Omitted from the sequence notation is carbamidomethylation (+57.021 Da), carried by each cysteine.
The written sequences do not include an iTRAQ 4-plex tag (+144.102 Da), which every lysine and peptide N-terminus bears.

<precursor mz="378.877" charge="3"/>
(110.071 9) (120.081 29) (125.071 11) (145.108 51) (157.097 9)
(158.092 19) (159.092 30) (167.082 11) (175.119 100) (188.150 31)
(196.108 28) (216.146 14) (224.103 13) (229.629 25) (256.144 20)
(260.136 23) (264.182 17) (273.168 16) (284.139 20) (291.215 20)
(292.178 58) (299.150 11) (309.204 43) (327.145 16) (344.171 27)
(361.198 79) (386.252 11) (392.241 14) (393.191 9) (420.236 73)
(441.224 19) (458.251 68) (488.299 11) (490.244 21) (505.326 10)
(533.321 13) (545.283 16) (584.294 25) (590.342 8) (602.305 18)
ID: FQLGSPWR (toss-up) or FQIGSPWR (toss-up)
The sequence fits with Ile and with Leu.
Fragment matches, taking the likeliest candidate:
175.119 → y1
361.198 → y2
458.251 → y3
229.629 → y3²⁺
545.283 → y4
602.305 → y5
292.178 → b1
420.236 → b2
533.321 → b3
590.342 → b4
158.092 → y1-NH3
344.171 → y2-NH3
441.224 → y3-NH3
584.294 → y5-H2O
264.182 → a1
392.241 → a2
505.326 → a3
256.144 → PW-CO internal
284.139 → PW internal
120.081 → imm F
159.092 → imm W
145.108 → cleaved tag

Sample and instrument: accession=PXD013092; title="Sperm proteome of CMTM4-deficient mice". Source organism: Mus musculus. Pooled sperm proteins reduced with DTT, alkylated with iodoacetamide, trypsin digested overnight, iTRAQ labelled; analysed on a Q Exactive. The proteins underwent trypsin digestion. Acquisition was done on Q Exactive.